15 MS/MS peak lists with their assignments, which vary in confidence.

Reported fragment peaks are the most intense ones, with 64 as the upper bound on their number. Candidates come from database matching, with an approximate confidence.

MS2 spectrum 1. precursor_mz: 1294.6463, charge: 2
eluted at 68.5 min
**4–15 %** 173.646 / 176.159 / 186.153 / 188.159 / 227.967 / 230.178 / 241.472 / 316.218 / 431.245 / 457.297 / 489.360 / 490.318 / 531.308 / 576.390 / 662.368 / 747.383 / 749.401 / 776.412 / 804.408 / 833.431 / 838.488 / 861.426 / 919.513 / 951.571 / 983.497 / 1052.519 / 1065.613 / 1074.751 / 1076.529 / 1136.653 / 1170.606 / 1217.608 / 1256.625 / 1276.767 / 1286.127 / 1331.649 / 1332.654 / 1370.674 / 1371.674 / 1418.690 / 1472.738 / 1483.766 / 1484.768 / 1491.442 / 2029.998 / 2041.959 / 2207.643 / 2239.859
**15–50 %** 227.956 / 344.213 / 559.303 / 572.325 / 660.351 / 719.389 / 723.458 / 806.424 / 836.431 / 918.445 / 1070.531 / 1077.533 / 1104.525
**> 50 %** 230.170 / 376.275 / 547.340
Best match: (tmt)-NSQTSGGGWINSVSFSSDGNK(tmt) selected as M+1 - secure
Intensity explained: 65%
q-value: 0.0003
Species: Drosophila melanogaster
Peak identities:
* 230.170 = cleaved tag
* 547.340 = y3+
* 376.275 = y1+
* 719.389 = a5+
* 344.213 = b1+
* 559.303 = b3+
* 1104.525 = b9+
* 918.445 = b8+
* 1070.531 = y8+
* 660.351 = b4+
* 836.431 = y6+
* 1077.533 = a9+ iso1
* 1217.608 = b10+
* 1332.654 = b11+ iso1
* 1076.529 = a9+
* 749.401 = y5+
* 1371.674 = y11+ iso1
* 861.426 = b7+
* 531.308 = a3+
* 747.383 = b5+
* 431.245 = b2+
* 1256.625 = y10+
* 662.368 = y4+
* 1370.674 = y11+
* 1484.768 = y12+ iso1
* 804.408 = b6+
* 316.218 = a1+
* 776.412 = a6+
* 1052.519 = y8-H2O+
* 983.497 = y7+
* 490.318 = y2+
* 1483.766 = y12+
* 1418.690 = b12+
* 1331.649 = b11+
* 833.431 = a7+

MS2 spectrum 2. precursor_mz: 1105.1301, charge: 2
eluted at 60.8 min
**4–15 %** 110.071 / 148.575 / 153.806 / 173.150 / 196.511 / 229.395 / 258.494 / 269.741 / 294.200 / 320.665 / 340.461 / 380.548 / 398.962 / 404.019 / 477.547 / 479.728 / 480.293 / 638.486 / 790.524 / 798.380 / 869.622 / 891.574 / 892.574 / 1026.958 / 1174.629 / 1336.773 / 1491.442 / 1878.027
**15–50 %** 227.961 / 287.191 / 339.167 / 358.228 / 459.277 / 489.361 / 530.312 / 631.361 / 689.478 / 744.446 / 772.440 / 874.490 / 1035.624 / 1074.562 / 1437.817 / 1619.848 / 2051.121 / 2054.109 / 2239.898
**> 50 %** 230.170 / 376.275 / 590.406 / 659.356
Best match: (tmt)-GATAEITSGGVGSTTVTIK(tmt) selected as M+1 - secure
Intensity explained: 61%
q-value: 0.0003
Peak identities:
* 659.356 = b5+
* 376.275 = y1+
* 230.170 = cleaved tag
* 590.406 = y3+
* 772.440 = b6+
* 530.312 = b4+
* 489.361 = y2+
* 459.277 = b3+
* 1074.562 = b10+
* 631.361 = a5+
* 1035.624 = y8+
* 287.191 = b1+
* 689.478 = y4+
* 358.228 = b2+
* 744.446 = a6+
* 790.524 = y5+
* 892.574 = y6+ iso1
* 891.574 = y6+

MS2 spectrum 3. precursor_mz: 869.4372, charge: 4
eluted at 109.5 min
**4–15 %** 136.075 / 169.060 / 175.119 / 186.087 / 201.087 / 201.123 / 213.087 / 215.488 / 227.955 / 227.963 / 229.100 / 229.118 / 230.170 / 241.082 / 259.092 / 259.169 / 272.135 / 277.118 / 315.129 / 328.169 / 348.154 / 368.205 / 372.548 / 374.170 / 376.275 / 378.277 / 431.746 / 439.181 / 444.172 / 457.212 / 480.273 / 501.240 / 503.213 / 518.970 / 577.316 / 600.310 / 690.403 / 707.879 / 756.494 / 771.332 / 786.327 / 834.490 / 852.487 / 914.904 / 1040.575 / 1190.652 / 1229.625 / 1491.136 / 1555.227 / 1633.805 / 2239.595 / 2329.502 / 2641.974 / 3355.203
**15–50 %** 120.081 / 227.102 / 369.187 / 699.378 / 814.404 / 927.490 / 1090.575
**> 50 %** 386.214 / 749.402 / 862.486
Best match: (tmt)-ALGYDLPMVEEGQP(ox)DPEFEAILDVVDPNR selected as M+1 - uncertain; else (tmt)-ALGYDLPMVEEGQPDP(ox)EFEAILDVVDPNR selected as M+1 - uncertain; else (tmt)-ALGYDLPM(ox)VEEGQPDPEFEAILDVVDPNR selected as M+1 - outside chance
The site of the modification is ambiguous.
Species: Drosophila melanogaster
Peak identities (best match):
* 386.214 = y3+
* 749.402 = b5+
* 862.486 = b6+
* 814.404 = y7+
* 927.490 = y8+
* 120.081 = immonium F
* 1090.575 = b8+
* 227.102 = PE internal
* 699.378 = y6+
* 369.187 = y3-NH3+
* 230.170 = cleaved tag
* 229.100 = PM internal
* 213.087 = DP internal
* 374.170 = PEF internal
* 1040.575 = y9+
* 136.075 = immonium Y
* 186.087 = GQ internal
* 600.310 = y5+
* 241.082 = EE-H2O internal
* 201.123 = DL-CO internal
* 175.119 = y1+
* 457.212 = DLPM internal
* 503.213 = PEFE internal
* 328.169 = PMV internal
* 501.240 = y4+
* 272.135 = y2-NH3+
* 444.172 = EEGQ internal
* 259.092 = EE internal
* 277.118 = EF internal
* 315.129 = EGQ internal
* 348.154 = FEA internal
* 201.087 = EA internal
* 834.490 = a6+
* 368.205 = y3-H2O+
* 229.118 = DL internal

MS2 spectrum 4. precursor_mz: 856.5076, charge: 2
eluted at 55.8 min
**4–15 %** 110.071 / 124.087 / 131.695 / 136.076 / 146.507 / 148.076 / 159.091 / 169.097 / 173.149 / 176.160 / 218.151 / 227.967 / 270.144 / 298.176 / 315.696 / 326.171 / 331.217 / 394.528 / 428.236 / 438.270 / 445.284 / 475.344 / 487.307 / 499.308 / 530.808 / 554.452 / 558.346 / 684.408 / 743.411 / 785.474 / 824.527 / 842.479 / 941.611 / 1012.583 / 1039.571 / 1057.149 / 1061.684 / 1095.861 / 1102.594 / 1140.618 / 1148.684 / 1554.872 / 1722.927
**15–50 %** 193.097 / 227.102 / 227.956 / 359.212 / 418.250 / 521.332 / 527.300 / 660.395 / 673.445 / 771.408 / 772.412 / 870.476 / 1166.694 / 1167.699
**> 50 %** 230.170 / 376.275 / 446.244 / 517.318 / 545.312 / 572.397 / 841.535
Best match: (tmt)-ESVPEVPATPVK(tmt) selected as M+1 - secure
Intensity explained: 73%
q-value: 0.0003
Species: Drosophila melanogaster
Peak identities:
* 446.244 = b2+
* 545.312 = b3+
* 572.397 = y3+
* 841.535 = y6+
* 230.170 = cleaved tag
* 517.318 = a3+
* 376.275 = y1+
* 1167.699 = y9+ iso1
* 772.412 = b5+ iso1
* 771.408 = b5+
* 359.212 = b1+
* 870.476 = b6+
* 527.300 = b3-H2O+
* 227.102 = PE internal
* 673.445 = y4+
* 1166.694 = y9+
* 418.250 = a2+
* 326.171 = VPE internal
* 270.144 = PAT internal
* 743.411 = a5+
* 428.236 = b2-H2O+
* 842.479 = a6+
* 331.217 = a1+
* 475.344 = y2+
* 298.176 = TPV internal
* 169.097 = PA internal
* 1148.684 = y9-H2O+

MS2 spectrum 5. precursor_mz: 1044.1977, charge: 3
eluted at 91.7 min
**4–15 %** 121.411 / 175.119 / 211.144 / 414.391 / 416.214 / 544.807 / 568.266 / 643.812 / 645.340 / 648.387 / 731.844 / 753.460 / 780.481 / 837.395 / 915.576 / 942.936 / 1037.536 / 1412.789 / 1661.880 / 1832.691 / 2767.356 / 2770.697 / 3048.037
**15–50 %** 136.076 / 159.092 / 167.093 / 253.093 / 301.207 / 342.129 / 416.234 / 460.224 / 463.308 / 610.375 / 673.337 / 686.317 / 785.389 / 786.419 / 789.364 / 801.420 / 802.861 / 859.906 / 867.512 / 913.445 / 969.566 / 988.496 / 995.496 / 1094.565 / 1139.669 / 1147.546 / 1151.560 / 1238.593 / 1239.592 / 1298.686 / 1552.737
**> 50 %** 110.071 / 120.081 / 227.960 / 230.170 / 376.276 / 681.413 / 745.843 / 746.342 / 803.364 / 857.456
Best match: (tmt)-ADQELAMYSHDNIIC(cam)GITSVAFSK(tmt) selected as M+2 - uncertain; else (tmt)-ADQELAMYSHDN(deam)IIC(cam)GITSVAFSK(tmt) selected as M+1 - uncertain
The extra dalton could be deamidation or an isotope peak.
Species: Drosophila melanogaster
Peak identities (best match):
* 230.170 = cleaved tag
* 110.071 = immonium H
* 857.456 = b6+
* 803.364 = b12++ iso1
* 746.342 = b11++ iso1
* 376.276 = y1+
* 120.081 = immonium F
* 681.413 = y4+
* 745.843 = b11++
* 136.076 = immonium Y
* 988.496 = b7+
* 802.861 = b12++
* 786.419 = b5+
* 1298.686 = y10+
* 1239.592 = b9+ iso1
* 1238.593 = b9+
* 463.308 = y2+
* 1151.560 = b8+
* 673.337 = b4+
* 416.234 = b2+
* 867.512 = y6+
* 301.207 = b1+
* 610.375 = y3+
* 253.093 = HD internal
* 1037.536 = precursor-H2O+++
* 645.340 = a4+
* 780.481 = y5+

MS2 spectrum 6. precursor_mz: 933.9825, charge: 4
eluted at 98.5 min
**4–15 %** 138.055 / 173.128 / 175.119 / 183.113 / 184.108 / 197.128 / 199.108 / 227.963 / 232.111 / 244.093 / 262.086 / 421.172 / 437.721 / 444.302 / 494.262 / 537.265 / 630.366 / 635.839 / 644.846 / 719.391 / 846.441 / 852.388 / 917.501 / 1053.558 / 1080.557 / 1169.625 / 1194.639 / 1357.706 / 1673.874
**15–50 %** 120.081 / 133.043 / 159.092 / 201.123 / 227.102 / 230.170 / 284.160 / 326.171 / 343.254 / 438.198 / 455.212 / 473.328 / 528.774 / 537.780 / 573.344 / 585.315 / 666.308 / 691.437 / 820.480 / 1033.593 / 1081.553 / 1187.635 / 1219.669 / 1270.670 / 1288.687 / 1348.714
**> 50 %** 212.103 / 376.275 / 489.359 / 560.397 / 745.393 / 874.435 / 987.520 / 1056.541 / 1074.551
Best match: (tmt)-LTEGDELSLTC(cam)VGSGVPNPEVEWVNEMALK(tmt) selected as M+1 - probable
Intensity explained: 79%
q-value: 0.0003
Species: Drosophila melanogaster
Peak identities:
* 874.435 = b6+
* 376.275 = y1+
* 1056.541 = b8-H2O+
* 1074.551 = b8+
* 987.520 = b7+
* 212.103 = PN internal
* 560.397 = y3+
* 489.359 = y2+
* 745.393 = b5+
* 691.437 = y4+
* 230.170 = cleaved tag
* 159.092 = immonium W
* 227.102 = PE internal
* 1033.593 = y7+
* 326.171 = PEV internal
* 455.212 = PEVE internal
* 1219.669 = y8+
* 438.198 = PNPE internal
* 1187.635 = b9+
* 820.480 = y5+
* 133.043 = immonium C(cam)
* 1270.670 = b10-H2O+
* 1348.714 = y9+
* 1288.687 = b10+
* 666.308 = PNPEVE internal
* 573.344 = b3+
* 343.254 = b1+
* 201.123 = LS internal
* 1169.625 = b9-H2O+
* 199.108 = PE-CO internal
* 537.265 = PNPEV internal
* 1673.874 = y12+
* 183.113 = LS-H2O internal
* 173.128 = LS-CO internal
* 630.366 = b4+
* 197.128 = VP internal
* 244.093 = NE internal
* 846.441 = a6+
* 444.302 = b2+
* 262.086 = TC(cam) internal
* 184.108 = PN-CO internal
* 917.501 = y6-NH3+

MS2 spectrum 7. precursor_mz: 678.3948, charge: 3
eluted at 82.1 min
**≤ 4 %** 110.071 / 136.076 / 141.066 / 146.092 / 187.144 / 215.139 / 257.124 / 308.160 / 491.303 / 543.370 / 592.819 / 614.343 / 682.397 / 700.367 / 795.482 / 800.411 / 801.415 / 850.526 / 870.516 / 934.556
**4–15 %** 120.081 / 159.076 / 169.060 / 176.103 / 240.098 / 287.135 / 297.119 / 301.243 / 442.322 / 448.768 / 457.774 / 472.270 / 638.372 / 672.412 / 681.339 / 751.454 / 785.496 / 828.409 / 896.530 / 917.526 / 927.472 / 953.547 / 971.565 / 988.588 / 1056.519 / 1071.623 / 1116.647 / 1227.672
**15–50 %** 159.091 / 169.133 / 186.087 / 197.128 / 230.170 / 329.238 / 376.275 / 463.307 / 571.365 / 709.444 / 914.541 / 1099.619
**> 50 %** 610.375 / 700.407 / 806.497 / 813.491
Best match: (tmt)-VLEQ(deam)LTGQQPVFSK(tmt) - secure
Intensity explained: 81%
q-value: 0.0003
Species: Drosophila melanogaster
Peak identities:
* 700.407 = b4+
* 806.497 = y5+
* 610.375 = y3+
* 813.491 = b5+
* 463.307 = y2+
* 169.133 = PV-CO internal
* 571.365 = b3+
* 230.170 = cleaved tag
* 376.275 = y1+
* 914.541 = b6+
* 709.444 = y4+
* 329.238 = b1+
* 197.128 = PV internal
* 1099.619 = b8+
* 186.087 = GQ internal
* 971.565 = b7+
* 442.322 = b2+
* 120.081 = immonium F
* 672.412 = a4+
* 159.076 = TG internal
* 785.496 = a5+
* 917.526 = y6-NH3+
* 301.243 = a1+
* 896.530 = b6-H2O+
* 287.135 = TGQ internal
* 1071.623 = a8+
* 953.547 = b7-H2O+
* 1227.672 = b9+
* 215.139 = LT internal
* 141.066 = TG-H2O internal
* 795.482 = b5-H2O+
* 682.397 = b4-H2O+
* 934.556 = y6+
* 543.370 = a3+
* 187.144 = LT-CO internal
* 257.124 = QQ internal

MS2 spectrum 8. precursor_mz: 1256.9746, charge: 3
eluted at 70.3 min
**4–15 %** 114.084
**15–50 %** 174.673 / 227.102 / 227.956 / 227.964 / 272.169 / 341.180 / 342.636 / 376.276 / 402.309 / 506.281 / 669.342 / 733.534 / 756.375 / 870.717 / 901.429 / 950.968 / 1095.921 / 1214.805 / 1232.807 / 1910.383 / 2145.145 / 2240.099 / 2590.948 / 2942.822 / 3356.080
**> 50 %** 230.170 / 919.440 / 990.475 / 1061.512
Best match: (tmt)-EFYSYAAPEEQYDEGASNQQIANSLK(tmt)K(tmt) selected as M+1 - probable
Intensity explained: 55%
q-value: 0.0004
Species: Drosophila melanogaster
Peak identities:
* 1061.512 = b7+
* 990.475 = b6+
* 230.170 = cleaved tag
* 919.440 = b5+
* 901.429 = b5-H2O+
* 756.375 = b4+
* 376.276 = y1+
* 669.342 = b3+
* 506.281 = b2+
* 733.534 = y2+
* 227.102 = PE internal

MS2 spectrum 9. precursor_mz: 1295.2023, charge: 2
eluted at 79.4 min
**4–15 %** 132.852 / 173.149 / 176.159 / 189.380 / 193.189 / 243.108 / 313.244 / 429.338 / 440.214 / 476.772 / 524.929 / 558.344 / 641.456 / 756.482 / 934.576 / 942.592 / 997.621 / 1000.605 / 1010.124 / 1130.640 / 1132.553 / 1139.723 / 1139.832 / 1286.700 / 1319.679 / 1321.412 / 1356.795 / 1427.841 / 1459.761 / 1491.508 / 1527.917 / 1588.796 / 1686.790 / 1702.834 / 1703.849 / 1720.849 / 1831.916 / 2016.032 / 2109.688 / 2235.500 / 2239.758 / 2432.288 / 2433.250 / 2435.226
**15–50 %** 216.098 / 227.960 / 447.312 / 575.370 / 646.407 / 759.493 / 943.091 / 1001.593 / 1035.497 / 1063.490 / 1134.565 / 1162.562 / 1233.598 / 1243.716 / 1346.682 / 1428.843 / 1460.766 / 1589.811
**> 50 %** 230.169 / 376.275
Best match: TNMEDDK(tmt)VALLENQLAQAK(tmt) - secure
Intensity explained: 63%
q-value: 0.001
Peak identities:
* 230.169 = cleaved tag
* 376.275 = y1+
* 447.312 = y2+
* 1063.490 = b7+
* 646.407 = y4+
* 575.370 = y3+
* 1233.598 = b9+
* 1162.562 = b8+
* 1346.682 = b10+
* 1001.593 = y7+
* 1460.766 = b11+ iso1
* 759.493 = y5+
* 1134.565 = a8+
* 216.098 = b2+
* 1243.716 = y9+
* 1035.497 = a7+
* 1459.761 = b11+
* 1703.849 = b13+ iso1
* 1427.841 = y11+
* 1130.640 = y8+
* 1356.795 = y10+
* 558.344 = y3-NH3+
* 641.456 = K(tmt)VAL internal
* 243.108 = NQ internal
* 942.592 = y13++
* 1588.796 = b12+
* 1702.834 = b13+

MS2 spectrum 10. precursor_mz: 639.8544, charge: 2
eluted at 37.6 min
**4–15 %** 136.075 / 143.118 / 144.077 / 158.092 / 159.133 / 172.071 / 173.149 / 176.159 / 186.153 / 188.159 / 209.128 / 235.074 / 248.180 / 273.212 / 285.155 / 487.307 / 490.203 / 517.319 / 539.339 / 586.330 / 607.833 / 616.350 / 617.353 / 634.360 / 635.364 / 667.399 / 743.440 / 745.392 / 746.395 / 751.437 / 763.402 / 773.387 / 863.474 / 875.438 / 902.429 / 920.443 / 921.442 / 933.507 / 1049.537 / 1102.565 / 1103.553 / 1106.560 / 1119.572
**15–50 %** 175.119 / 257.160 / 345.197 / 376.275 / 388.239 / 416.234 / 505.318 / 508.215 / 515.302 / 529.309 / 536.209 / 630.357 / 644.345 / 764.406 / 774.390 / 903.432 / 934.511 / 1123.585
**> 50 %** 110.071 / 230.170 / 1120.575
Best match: (tmt)-DAVEEEK(tmt) selected as M+1 - secure
Intensity explained: 48%
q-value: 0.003
Species: Drosophila melanogaster
Peak identities:
* 230.170 = cleaved tag
* 345.197 = b1+
* 376.275 = y1+
* 416.234 = b2+
* 515.302 = b3+
* 934.511 = y6+ iso1
* 644.345 = b4+
* 764.406 = y4+ iso1
* 388.239 = a2+
* 774.390 = b5+ iso1
* 505.318 = y2+
* 903.432 = b6+ iso1
* 773.387 = b5+
* 634.360 = y3+
* 635.364 = y3+ iso1
* 487.307 = a3+
* 746.395 = y4-H2O+ iso1
* 763.402 = y4+
* 902.429 = b6+
* 617.353 = y3-H2O+ iso1
* 745.392 = y4-H2O+
* 616.350 = y3-H2O+
* 933.507 = y6+

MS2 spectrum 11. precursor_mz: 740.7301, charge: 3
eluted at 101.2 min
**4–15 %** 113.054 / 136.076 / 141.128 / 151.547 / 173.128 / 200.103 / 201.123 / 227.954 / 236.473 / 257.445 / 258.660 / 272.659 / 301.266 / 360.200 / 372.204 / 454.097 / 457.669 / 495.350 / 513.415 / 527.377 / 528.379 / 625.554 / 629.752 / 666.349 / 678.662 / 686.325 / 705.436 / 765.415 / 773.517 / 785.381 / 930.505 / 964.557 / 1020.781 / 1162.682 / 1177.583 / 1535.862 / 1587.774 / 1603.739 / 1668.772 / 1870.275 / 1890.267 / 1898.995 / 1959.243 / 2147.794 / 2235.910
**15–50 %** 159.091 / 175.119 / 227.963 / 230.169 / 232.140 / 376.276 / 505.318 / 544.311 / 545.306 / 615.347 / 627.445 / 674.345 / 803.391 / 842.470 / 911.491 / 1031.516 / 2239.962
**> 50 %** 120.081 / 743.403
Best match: (tmt)-WQAQVSLFNLEEALEGR selected as M+1 - secure
Intensity explained: 40%
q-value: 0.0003
Species: Drosophila melanogaster
Peak identities:
* 120.081 = immonium F
* 743.403 = b4+
* 615.347 = b3+
* 159.091 = immonium W
* 544.311 = b2+
* 232.140 = y2+
* 803.391 = y7+
* 911.491 = b6-H2O+
* 674.345 = y6+
* 230.169 = cleaved tag
* 842.470 = b5+
* 545.306 = y5+
* 175.119 = y1+
* 785.381 = y7-H2O+
* 1177.583 = y10+

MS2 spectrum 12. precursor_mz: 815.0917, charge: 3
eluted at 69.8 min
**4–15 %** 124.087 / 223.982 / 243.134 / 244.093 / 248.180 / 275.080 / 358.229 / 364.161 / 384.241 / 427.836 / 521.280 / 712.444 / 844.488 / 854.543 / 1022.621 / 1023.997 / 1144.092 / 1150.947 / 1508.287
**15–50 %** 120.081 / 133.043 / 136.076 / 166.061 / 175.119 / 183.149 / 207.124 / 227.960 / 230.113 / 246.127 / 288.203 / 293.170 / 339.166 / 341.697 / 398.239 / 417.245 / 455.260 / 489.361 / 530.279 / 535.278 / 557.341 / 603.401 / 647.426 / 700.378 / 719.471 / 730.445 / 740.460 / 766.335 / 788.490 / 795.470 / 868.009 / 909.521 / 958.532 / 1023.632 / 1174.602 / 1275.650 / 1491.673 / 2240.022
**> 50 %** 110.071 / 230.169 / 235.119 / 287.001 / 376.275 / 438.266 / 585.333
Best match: (tmt)-AHFPINC(cam)VTSENNTVIEIR - secure
Intensity explained: 46%
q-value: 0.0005
Species: Drosophila melanogaster
Termini: one end was not made by the enzyme
Peak identities:
* 585.333 = b3+
* 230.169 = cleaved tag
* 438.266 = b2+
* 110.071 = immonium H
* 1275.650 = y11+
* 120.081 = immonium F
* 288.203 = y2+
* 535.278 = b7++
* 341.697 = b4++
* 795.470 = b5+
* 909.521 = b6+
* 557.341 = a3+
* 398.239 = b5++
* 1174.602 = y10+
* 417.245 = y3+
* 293.170 = b3++
* 455.260 = b6++
* 133.043 = immonium C(cam)
* 730.445 = y6+
* 958.532 = y8+
* 175.119 = y1+
* 844.488 = y7+

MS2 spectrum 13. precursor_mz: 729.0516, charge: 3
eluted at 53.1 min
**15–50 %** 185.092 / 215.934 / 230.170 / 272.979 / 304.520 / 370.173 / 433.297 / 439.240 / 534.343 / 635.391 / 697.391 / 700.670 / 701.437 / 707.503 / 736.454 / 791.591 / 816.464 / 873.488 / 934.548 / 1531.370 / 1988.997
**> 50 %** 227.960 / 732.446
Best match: (tmt)-LSTGLN(deam)GSM(ox)SGTTPTTGK(tmt) - probable
Intensity explained: 50%
Species: Drosophila melanogaster
Peak identities:
* 732.446 = y5+
* 433.297 = y2+
* 701.437 = b5+
* 230.170 = cleaved tag
* 816.464 = b6+
* 534.343 = y3+
* 635.391 = y4+
* 934.548 = y7+
* 873.488 = b7+

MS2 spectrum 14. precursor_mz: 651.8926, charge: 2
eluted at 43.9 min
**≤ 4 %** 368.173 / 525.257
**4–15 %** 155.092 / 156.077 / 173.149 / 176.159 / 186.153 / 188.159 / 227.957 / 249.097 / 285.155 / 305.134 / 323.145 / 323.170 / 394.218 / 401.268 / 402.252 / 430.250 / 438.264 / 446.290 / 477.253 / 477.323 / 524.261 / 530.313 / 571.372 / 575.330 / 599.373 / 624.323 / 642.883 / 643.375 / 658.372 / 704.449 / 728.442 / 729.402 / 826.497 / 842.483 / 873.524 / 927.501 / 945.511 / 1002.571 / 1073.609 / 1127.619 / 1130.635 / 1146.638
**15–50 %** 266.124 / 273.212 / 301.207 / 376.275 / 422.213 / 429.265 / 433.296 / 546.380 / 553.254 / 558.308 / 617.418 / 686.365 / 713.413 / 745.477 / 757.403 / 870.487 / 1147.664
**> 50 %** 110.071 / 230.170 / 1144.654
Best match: (tmt)-AQ(deam)QQALGK(tmt) - favoured; else (tmt)-AQQ(deam)QALGK(tmt) - outside chance
The site of the modification is ambiguous.
Species: Drosophila melanogaster
Peak identities (best match):
* 230.170 = cleaved tag
* 757.403 = b5+
* 433.296 = y2+
* 301.207 = b1+
* 686.365 = b4+
* 376.275 = y1+
* 617.418 = y4+
* 558.308 = b3+
* 273.212 = a1+
* 546.380 = y3+
* 870.487 = b6+
* 745.477 = y5+
* 430.250 = b2+
* 1002.571 = y7+
* 530.313 = a3+
* 643.375 = precursor-NH3++
* 658.372 = a4+
* 927.501 = b7+
* 728.442 = y5-NH3+
* 402.252 = a2+
* 642.883 = precursor-H2O++

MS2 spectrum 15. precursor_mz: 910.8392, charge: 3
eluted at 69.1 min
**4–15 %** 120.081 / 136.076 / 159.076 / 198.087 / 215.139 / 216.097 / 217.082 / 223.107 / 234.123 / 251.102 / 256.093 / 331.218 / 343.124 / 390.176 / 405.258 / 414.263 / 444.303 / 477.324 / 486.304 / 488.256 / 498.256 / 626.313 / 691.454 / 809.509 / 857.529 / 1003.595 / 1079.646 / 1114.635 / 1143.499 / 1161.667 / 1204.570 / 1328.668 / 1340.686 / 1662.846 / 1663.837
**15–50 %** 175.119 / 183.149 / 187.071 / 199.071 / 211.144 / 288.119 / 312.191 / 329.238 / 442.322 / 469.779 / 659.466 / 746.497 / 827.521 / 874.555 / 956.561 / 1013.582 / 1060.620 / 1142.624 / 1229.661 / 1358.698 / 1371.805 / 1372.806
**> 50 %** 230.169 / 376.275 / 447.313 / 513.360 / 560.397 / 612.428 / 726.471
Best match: (tmt)-VLAVNTEGESEPLTGEQSVIAK(tmt) selected as M+1 - secure
Intensity explained: 82%
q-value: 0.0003
Species: Drosophila melanogaster
Peak identities:
* 447.313 = y2+
* 560.397 = y3+
* 513.360 = b3+
* 612.428 = b4+
* 230.169 = cleaved tag
* 376.275 = y1+
* 726.471 = b5+
* 746.497 = y5+
* 183.149 = PL-CO internal
* 442.322 = b2+
* 956.561 = b7+
* 211.144 = PL internal
* 1358.698 = b11+
* 1060.620 = y8+
* 659.466 = y4+
* 329.238 = b1+
* 1142.624 = b9+
* 312.191 = PLT internal
* 1372.806 = y11+ iso1
* 187.071 = EG internal
* 827.521 = b6+
* 199.071 = ES-H2O internal
* 874.555 = y6+
* 1013.582 = b8+
* 1371.805 = y11+
* 1229.661 = b10+
* 288.119 = TEG internal
* 1161.667 = y9+
* 198.087 = NT-H2O internal
* 215.139 = LT internal
* 498.256 = PLTGE internal
* 809.509 = b6-H2O+
* 1340.686 = b11-H2O+
* 217.082 = ES internal
* 626.313 = PLTGEQ internal
* 216.097 = NT internal
* 1114.635 = a9+
* 159.076 = TG internal
* 1003.595 = y7+
* 857.529 = y6-NH3+

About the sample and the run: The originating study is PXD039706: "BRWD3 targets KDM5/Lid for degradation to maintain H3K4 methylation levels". Source organism: Drosophila melanogaster. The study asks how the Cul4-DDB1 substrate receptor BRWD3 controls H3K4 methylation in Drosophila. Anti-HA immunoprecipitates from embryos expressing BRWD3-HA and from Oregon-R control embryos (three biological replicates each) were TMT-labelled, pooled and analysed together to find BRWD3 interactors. The sample: material: embryos; time: 18-24 h after egg laying; extract: anti-HA immunoprecipitation; mixed conditions: BRWD3-HA IP and Oregon-R control IP, 3 replicates each. Digestion enzyme: trypsin. Data were collected with HCD fragmentation on Orbitrap Fusion.